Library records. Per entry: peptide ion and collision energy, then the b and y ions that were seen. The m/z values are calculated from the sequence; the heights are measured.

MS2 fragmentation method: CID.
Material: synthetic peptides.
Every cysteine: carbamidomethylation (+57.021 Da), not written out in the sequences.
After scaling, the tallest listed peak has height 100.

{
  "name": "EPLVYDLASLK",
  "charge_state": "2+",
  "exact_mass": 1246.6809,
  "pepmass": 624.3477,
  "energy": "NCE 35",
  "peaks": [[227.10, 1, "b2+"], [260.20, 2, "y2+"], [266.18, 1, "y5++"], [340.19, 1, "b3+"], [347.23, 11, "y3+"], [405.22, 1, "y7++"], [418.27, 7, "y4+"], [439.26, 2, "b4+"], [454.76, 1, "y8++"], [511.30, 12, "y9++"], [531.35, 5, "y5+"], [559.83, 1, "y10++"], [602.32, 1, "b5+"], [646.38, 34, "y6+"], [717.35, 1, "b6+"], [809.44, 100, "y7+"], [830.43, 1, "b7+"], [901.47, 1, "b8+"], [908.51, 10, "y8+"], [988.50, 1, "b9+"], [1021.59, 2, "y9+"], [1101.58, 1, "b10+"], [1118.65, 1, "y10+"]]
}

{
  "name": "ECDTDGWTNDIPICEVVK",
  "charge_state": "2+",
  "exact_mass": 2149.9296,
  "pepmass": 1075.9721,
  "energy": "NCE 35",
  "peaks": [[345.25, 1, "y3+"], [474.29, 1, "y4+"], [506.16, 1, "b4+"], [621.18, 2, "b5+"], [634.32, 5, "y5+"], [644.33, 1, "y11++"], [737.37, 1, "y12++"], [747.41, 1, "y6+"], [765.88, 1, "y13++"], [844.46, 100, "y7+"], [864.28, 10, "b7+"], [931.44, 2, "y16++"], [957.54, 10, "y8+"], [965.33, 4, "b8+"], [1011.45, 1, "y17++"], [1079.37, 1, "b9+"], [1186.61, 12, "y10+"], [1194.40, 4, "b10+"], [1287.66, 21, "y11+"], [1307.48, 24, "b11+"], [1404.54, 1, "b12+"], [1473.74, 2, "y12+"], [1517.62, 2, "b13+"], [1530.76, 7, "y13+"], [1645.79, 1, "y14+"], [1677.65, 1, "b14+"], [1746.84, 1, "y15+"], [1806.69, 1, "b15+"], [1861.86, 1, "y16+"], [1905.76, 1, "b16+"]]
}

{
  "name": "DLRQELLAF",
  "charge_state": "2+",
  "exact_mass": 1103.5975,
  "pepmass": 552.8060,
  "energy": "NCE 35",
  "peaks": [[166.09, 8, "y1+"], [229.12, 1, "b2+"], [237.12, 21, "y2+"], [257.14, 1, "b4++"], [350.21, 5, "y3+"], [378.21, 1, "b6++"], [385.22, 1, "b3+"], [434.75, 12, "b7++"], [438.75, 1, "y7++"], [463.29, 2, "y4+"], [470.27, 100, "b8++"], [495.29, 1, "y8++"], [513.28, 1, "b4+"], [592.33, 1, "y5+"], [642.32, 3, "b5+"], [720.39, 1, "y6+"], [755.40, 11, "b6+"], [868.49, 42, "b7+"], [876.49, 1, "y7+"], [939.53, 20, "b8+"], [989.58, 1, "y8+"]]
}

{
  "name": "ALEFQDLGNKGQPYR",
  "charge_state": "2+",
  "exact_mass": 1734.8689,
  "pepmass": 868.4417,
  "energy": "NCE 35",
  "peaks": [[314.17, 6, "b3+"], [338.18, 2, "y2+"], [435.24, 66, "y3+"], [460.24, 1, "y8++"], [461.24, 6, "b4+"], [516.78, 7, "y9++"], [563.29, 11, "y4+"], [574.30, 5, "y10++"], [587.30, 1, "b11++"], [589.30, 5, "b5+"], [620.32, 86, "y5+"], [638.33, 5, "y11++"], [651.33, 1, "b12++"], [699.85, 1, "b13++"], [704.33, 19, "b6+"], [711.86, 100, "y12++"], [748.41, 27, "y6+"], [776.38, 55, "y13++"], [781.39, 1, "b14++"], [817.41, 10, "b7+"], [832.92, 9, "y14++"], [862.45, 13, "y7+"], [874.43, 2, "b8+"], [919.47, 93, "y8+"], [988.47, 9, "b9+"], [1032.56, 94, "y9+"], [1116.57, 6, "b10+"], [1147.59, 62, "y10+"], [1173.59, 11, "b11+"], [1275.64, 24, "y11+"], [1301.65, 57, "b12+"], [1398.70, 1, "b13+"], [1422.71, 12, "y12+"], [1551.76, 3, "y13+"], [1561.76, 6, "b14+"]]
}